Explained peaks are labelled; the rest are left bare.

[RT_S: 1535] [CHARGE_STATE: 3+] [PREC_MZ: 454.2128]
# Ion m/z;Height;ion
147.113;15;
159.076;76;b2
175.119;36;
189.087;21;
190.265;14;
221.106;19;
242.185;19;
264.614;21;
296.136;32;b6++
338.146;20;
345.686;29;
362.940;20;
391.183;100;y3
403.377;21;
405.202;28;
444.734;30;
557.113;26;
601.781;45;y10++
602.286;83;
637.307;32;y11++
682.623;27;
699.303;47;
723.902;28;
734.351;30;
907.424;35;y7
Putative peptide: SASAHHEHIKDE
How sure: highly likely
Molecular formula: C56H85N19O21; Calculated mass: 1359.6167 Da; Bonds covered: 5 of 11; Source protein: Universal stress protein PHOS32 (PHOS32, Q8VYN9); Termini: one end was not made by the enzyme; Order taken from the database: S3-H5, E7-I9, K10-E12

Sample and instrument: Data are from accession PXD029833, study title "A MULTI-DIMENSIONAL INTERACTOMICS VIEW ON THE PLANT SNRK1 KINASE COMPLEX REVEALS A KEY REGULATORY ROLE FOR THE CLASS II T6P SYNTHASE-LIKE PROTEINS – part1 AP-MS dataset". Species sampled: Arabidopsis thaliana. The digesting enzyme was trypsin.